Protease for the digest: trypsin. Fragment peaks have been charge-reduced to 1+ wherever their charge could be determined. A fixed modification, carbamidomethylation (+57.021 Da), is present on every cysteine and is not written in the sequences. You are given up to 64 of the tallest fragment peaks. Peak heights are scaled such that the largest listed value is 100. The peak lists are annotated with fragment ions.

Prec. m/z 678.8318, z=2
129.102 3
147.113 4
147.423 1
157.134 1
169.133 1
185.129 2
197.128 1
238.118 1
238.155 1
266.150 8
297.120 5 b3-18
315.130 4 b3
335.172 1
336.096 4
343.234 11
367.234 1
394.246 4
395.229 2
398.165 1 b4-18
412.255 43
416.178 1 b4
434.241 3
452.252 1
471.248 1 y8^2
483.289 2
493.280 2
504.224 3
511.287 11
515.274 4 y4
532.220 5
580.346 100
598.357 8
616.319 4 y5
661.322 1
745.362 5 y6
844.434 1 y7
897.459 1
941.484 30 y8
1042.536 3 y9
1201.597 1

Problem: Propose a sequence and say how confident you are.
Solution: EGQTPVETPGWR
Est. probability: 99%

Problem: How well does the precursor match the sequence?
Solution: Calculated m/z 678.8308 implies an error of +1.5 ppm.

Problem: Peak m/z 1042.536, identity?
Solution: The m/z 1042.536 peak is y9, meaning the last 9 residues (TPVETPGWR), charge 1+.